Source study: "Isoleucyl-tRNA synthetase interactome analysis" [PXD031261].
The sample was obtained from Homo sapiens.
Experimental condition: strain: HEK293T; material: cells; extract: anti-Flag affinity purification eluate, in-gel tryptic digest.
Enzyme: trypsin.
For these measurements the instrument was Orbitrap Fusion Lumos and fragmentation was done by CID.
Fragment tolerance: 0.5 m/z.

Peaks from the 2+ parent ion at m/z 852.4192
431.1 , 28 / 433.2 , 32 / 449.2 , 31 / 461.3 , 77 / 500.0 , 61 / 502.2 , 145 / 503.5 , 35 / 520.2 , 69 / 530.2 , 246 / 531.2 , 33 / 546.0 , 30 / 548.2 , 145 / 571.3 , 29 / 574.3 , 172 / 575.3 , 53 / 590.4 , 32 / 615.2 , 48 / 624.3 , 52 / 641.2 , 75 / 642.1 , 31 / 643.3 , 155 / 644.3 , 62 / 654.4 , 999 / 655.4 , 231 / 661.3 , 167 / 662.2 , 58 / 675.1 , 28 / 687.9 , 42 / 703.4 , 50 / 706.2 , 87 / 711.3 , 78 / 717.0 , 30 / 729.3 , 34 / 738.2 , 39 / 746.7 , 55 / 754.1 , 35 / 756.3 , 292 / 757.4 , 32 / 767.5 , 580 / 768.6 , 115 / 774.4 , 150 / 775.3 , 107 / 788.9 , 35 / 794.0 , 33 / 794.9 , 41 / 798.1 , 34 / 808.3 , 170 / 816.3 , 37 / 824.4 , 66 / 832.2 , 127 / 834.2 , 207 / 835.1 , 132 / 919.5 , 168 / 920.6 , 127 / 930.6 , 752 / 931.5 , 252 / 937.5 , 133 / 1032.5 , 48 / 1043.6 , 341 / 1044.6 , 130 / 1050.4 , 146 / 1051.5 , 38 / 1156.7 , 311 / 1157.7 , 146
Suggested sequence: EAPC[Trioxidation]VLIYIPDGHTK
Est. probability: 85%
Competing matches: none
PTMs: trioxidation on C4 | Formula: C75H118N18O25S | Matched intensity: 71% | Backbone bonds with an ion: 6 of 14 | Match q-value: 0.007 | Protein: Bifunctional glutamate/proline--tRNA ligase (EPRS1, P07814) | Position in protein: 694-708 | Order not fixed by the main ion series: E1-C4, P10-K15
Ions assigned: y(6) 654.4, y(7) +I 767.5, y(8) +Y 930.6, y(9) +I 1043.6, y(10) +L 1156.7, b(4) 449.2, b(5) +V 548.2, b(6) +L 661.3, b(7) +I 774.4, b(8) +Y 937.5, b(9) +I 1050.4, b(4)-H2O 431.1, b(5)-H2O 530.2, b(6)-H2O 643.3, b(7)-H2O 756.3, b(8)-H2O 919.5, b(9)-H2O 1032.5, a(5) 520.2, y(6) isotope 655.4, b(6) isotope 662.2, b(7)-H2O isotope 757.4, y(7) isotope 768.6, b(8)-H2O isotope 920.6, y(8) isotope 931.5, y(9) isotope 1044.6, b(9) isotope 1051.5, y(10) isotope 1157.7